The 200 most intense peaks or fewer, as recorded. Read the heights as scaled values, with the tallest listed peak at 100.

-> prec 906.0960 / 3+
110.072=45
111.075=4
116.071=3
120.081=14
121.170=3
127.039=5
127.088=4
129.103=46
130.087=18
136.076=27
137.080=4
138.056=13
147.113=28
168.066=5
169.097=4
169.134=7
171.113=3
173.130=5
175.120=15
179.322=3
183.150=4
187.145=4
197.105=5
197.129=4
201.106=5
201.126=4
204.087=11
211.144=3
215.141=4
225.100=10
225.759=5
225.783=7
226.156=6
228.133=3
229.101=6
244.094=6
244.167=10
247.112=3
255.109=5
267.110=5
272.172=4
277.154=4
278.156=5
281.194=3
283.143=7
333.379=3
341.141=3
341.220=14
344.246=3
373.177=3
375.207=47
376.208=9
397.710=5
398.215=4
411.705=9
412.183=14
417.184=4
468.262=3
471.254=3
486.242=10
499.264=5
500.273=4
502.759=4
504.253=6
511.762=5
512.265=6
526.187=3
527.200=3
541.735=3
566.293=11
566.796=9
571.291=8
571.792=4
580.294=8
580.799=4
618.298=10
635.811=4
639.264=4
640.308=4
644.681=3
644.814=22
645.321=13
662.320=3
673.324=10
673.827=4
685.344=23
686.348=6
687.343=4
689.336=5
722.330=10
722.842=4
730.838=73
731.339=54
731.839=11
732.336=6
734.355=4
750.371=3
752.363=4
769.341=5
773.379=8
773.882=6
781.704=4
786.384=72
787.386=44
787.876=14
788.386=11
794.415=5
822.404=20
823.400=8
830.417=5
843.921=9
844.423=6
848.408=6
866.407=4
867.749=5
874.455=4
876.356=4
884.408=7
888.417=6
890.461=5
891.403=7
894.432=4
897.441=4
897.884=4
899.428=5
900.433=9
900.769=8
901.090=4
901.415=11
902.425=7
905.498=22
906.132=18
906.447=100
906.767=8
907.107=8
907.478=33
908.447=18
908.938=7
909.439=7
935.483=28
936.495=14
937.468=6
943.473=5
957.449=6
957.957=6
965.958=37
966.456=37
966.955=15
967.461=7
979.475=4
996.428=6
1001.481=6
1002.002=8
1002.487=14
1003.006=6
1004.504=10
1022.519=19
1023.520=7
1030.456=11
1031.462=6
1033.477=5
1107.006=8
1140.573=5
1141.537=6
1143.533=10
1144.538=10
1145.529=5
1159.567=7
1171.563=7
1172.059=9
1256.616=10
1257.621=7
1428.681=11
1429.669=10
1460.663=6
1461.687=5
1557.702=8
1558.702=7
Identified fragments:
- 147.113: y1 +K
- 278.156: y2 +M
- 375.207: y3 +P
- 504.253: y4 +E
- 618.298: y5 +N
- 689.336: y6 +A
- 786.384: y7 +P
- 901.415: y8 +D
- 1030.456: y9 +E
- 1143.533: y10 +L
- 1256.616: y11 +I
- 1428.681: y13 +GD
- 1557.702: y14 +E
- 891.403: y16++ +SH
- 499.264: b4
- 685.344: b5 +W
- 822.404: b6 +H
- 411.705: b6++
- 935.483: b7 +L
- 1022.519: b8 +S
- 511.762: b8++
- 1159.567: b9 +H
- 580.294: b9++
- 644.814: b10++ +E
- 673.324: b11++ +G
- 1460.663: b12 +D
- 730.838: b12++
- 843.921: b14++ +IL
- 908.447: b15++ +E
- 965.958: b16++ +D
- 1107.006: b19++ +PAN
- 1171.563: b20++ +E
- 129.103: y1-H2O
- 130.087: y1-NH3
- 486.242: y4-H2O
- 769.341: y7-NH3
- 255.109: b2-NH3
- 1004.504: b8-H2O
- 502.759: b8-H2O++
- 571.291: b9-H2O++
- 635.811: b10-H2O++
- 722.330: b12-NH3++
- 899.428: b15-H2O++
- 957.449: b16-NH3++
- 900.433: precursor-NH3+++
- 169.097: int PA
- 173.130: int LS-CO
- 197.105: int SH-CO
- 201.106: int PM-CO
- 201.126: int LS
- 225.100: int SH
- 228.133: int NL
- 229.101: int PM
- 244.094: int NE
- 267.110: int HE
- 283.143: int PAN
- 412.183: int PANE
- 110.072: H immonium
- 111.075: H immonium isotope
- 376.208: y3 isotope
- 512.265: b8++ isotope
- 571.792: b9-H2O++ isotope
- 580.799: b9++ isotope
- 645.321: b10++ isotope
- 673.827: b11++ isotope
- 686.348: b5 isotope
- 731.339: b12++ isotope
- 731.839: b12++ 2nd isotope
- 732.336: b12++ 3rd isotope
- 787.386: y7 isotope
- 788.386: y7 2nd isotope
- 844.423: b14++ isotope
- 900.769: precursor-NH3+++ isotope
- 902.425: y8 isotope
- 957.957: b16-NH3++ isotope
- 966.456: b16++ isotope
- 966.955: b16++ 2nd isotope
- 967.461: b16++ 3rd isotope
- 1023.520: b8 isotope
- 1031.462: y9 isotope
- 1144.538: y10 isotope
- 1172.059: b20++ isotope
- 1257.621: y11 isotope
- 1558.702: y14 isotope
Call: DRNLWHLSHEGDILEDPANEPMK
Chance of being right: 99%
Alternatives: -
Modifications: none | Formula: C117H178N34O39S | Precursor error: -1.8 ppm | Matched intensity: 61% | Measured neutral mass: 2715.266 Da

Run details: enzyme=trypsin. Precursor fragmentation: HCD.